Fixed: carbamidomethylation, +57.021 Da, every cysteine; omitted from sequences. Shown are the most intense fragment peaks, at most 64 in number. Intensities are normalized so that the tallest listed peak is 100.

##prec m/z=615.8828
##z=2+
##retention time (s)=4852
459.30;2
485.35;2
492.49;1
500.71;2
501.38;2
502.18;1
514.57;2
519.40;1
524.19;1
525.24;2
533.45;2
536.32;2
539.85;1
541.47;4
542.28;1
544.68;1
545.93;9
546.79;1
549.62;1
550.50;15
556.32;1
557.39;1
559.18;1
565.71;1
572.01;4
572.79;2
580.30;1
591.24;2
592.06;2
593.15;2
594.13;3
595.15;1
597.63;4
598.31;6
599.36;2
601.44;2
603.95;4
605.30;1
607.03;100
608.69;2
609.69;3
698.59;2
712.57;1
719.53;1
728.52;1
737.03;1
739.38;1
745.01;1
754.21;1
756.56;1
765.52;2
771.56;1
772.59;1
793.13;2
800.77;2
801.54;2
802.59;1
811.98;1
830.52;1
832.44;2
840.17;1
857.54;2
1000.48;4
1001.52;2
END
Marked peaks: y5 = 545.93, y5 iso1 = 546.79, b10++ or y10-H2O++ = 550.50, b5 = 598.31, b5 iso1 = 599.36, prec-H2O++ = 607.03
Peptide candidates:
1) LRIKSSFVAPL (0.60)
2) SRFKIPISALV (0.10)
3) something unlisted (0.30)
Different peptides fit this precursor.
Neutral mass: 1229.751 Da

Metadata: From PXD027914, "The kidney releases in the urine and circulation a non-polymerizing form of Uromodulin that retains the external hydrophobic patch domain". Sample organism: Homo sapiens. Recorded for this sample: method: Orbitrap Fusion Lumos, chymotrypsin digest, CID. Enzyme used for proteolysis: chymotrypsin. The data were collected using CID fragmentation. Fragments were measured at unit resolution, so match them within 0.5 m/z.